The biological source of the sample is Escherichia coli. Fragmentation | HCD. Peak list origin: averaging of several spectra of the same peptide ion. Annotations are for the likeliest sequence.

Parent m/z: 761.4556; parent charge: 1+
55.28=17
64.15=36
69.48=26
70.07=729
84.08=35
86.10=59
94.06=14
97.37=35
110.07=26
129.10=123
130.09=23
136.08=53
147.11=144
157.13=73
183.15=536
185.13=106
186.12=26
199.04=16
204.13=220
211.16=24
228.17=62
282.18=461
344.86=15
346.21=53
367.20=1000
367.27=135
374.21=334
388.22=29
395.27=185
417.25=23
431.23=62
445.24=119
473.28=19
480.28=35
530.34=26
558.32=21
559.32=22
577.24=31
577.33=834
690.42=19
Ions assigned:
| m/z | ion |
|---|---|
| 70.07 | immonium P |
| 84.08 | immonium K-NH3 |
| 86.10 | immonium L/I |
| 129.10 | y_1-H2O |
| 136.08 | immonium Y |
| 147.11 | y_1 |
| 157.13 | a_2 |
| 185.13 | b_2 |
| 186.12 | y_2-H2O |
| 204.13 | y_2 |
| 282.18 | b_3 |
| 367.20 | y_3 |
| 367.27 | a_4 |
| 374.21 | int PIY |
| 395.27 | b_4 |
| 431.23 | int PIYG |
| 480.28 | y_4 |
| 530.34 | a_5 |
| 558.32 | b_5 |
| 577.33 | y_5 |
| 690.42 | y_6 |
Candidate sequences:
1) ALPIYGK, confident, 99%
Modifications: none
Molecular formula: C37H60N8O9
From protein: dTDP-glucose 4,6-dehydratase 1 (rfbB, P37759)
Protein's organism: Escherichia coli